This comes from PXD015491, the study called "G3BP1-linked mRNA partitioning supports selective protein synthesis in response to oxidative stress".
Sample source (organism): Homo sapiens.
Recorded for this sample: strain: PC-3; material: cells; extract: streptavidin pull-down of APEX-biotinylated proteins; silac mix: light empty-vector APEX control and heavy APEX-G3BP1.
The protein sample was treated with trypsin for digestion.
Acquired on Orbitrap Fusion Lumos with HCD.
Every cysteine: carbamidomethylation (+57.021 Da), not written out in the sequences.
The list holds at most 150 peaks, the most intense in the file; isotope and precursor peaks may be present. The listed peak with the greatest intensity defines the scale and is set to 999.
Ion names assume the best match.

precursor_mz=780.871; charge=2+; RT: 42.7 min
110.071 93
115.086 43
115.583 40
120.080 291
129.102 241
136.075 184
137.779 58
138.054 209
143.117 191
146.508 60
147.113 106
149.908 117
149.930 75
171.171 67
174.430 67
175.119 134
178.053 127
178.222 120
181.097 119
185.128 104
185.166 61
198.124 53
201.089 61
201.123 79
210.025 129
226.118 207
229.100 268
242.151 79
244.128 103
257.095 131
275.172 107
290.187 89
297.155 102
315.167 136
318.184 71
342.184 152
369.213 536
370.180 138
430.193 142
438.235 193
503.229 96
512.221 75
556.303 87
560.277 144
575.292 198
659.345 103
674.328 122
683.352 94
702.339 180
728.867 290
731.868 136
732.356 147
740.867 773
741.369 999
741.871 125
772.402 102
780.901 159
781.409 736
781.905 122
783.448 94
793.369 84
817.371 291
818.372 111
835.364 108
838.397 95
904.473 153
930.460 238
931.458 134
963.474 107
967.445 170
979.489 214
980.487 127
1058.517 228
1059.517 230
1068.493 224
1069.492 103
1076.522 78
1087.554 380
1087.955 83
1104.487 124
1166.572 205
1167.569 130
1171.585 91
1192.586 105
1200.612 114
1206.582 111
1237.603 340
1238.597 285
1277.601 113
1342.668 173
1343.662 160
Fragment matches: 185.13 is y1 +R[Label:13C(6)15N(4)] | 369.21 is y3 +PS | 702.34 is y6 +FAD | 817.37 is y7 +D | 930.46 is y8 +I | 1058.52 is y9 +Q | 1171.59 is y10 +L | 1342.67 is y12 +GN | 503.23 is b5 | 120.08 is imm F | 818.37 is y7 isotope | 931.46 is y8 isotope | 1059.52 is y9 isotope | 1343.66 is y12 isotope
Best candidate: AM[Oxidation]GNLQIDFADPSR[Label:13C(6)15N(4)] - secure
Mods: oxidation on M2 and a heavy SILAC label on R14
Elemental formula: C59[13C]6H103N15[15N]4O23S
Matched intensity: 19%
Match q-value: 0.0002
Protein match: Guanine nucleotide-binding protein G(i) subunit alpha-2 (GNAI2, P04899)
Protein positions: 87-100
Neutral mass: 1559.727 Da